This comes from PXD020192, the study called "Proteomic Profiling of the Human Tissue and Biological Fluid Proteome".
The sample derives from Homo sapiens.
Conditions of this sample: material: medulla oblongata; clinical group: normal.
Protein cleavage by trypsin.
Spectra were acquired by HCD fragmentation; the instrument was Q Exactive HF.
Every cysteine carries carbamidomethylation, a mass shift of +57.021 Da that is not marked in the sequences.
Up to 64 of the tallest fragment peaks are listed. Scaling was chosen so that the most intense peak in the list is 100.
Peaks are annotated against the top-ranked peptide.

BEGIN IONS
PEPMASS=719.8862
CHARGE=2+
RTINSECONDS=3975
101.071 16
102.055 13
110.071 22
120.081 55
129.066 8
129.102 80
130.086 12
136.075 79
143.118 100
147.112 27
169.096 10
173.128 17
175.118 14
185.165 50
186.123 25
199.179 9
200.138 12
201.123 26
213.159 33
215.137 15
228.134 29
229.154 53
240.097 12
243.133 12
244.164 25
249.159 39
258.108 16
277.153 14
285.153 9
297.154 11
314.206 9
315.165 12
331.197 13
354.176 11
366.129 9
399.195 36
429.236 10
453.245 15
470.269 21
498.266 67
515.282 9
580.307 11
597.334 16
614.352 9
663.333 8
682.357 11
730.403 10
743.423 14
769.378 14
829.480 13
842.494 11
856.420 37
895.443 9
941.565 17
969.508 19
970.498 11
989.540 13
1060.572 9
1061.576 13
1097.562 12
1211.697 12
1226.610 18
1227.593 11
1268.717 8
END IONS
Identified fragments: {"y1": 147.11, "y2": 244.16, "y3": 331.20, "y6": 682.36, "y7": 769.38, "y8": 856.42, "y9": 969.51, "y10": 1097.56, "y11": 1226.61, "b2": 213.16, "y1-18": 129.10, "y1-17": 130.09, "a2": 185.17, "a3": 314.21, "immonium Q": 101.07, "immonium E": 102.06, "immonium F": 120.08}
Plausible peptides: {"VIEQLSSGFFSPK": "almost certain, 99%"}
Monoisotopic mass: 1437.7504 Da
Precursor mass error: +5.2 ppm
Matched intensity: 33%
Backbone bonds with an ion: 9 of 12
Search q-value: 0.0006
From protein: Glycogen phosphorylase, muscle form (PYGM, P11217)
Location: 742-754
Neutral mass: 1437.758 Da
Order not fixed by the main ion series: V1-I2, G8-F10